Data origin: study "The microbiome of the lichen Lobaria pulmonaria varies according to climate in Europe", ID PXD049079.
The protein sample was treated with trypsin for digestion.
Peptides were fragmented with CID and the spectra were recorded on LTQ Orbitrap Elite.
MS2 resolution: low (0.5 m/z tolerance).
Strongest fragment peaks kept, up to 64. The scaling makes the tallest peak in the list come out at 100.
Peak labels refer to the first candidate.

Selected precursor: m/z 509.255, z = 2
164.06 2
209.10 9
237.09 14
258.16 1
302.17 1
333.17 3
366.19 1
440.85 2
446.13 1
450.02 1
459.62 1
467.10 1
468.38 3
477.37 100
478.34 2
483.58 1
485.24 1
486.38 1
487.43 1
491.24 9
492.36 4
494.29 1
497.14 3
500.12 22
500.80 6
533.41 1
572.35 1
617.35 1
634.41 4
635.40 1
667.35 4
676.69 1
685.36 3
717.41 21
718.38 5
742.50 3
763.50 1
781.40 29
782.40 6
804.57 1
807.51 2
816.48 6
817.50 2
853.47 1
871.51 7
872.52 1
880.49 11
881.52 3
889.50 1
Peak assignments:
333.17 → y3 +GEK
634.41 → y6 +TSI
781.40 → y7 +M[+15.9949]
880.49 → y8 +V
440.85 → y8²⁺
237.09 → b2 +HV
685.36 → b6
742.50 → b7 +G
871.51 → b8 +E
667.35 → b6-H2O
209.10 → a2
500.12 → p-H2O²⁺
635.40 → y6 13C
782.40 → y7 13C
872.52 → b8 13C
881.52 → y8 13C
Best candidate: HVM[+15.9949]TSIGEK (99%)
Elemental formula: C42H72N12O15S
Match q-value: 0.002
Residues whose order the peaks leave open: T4-I6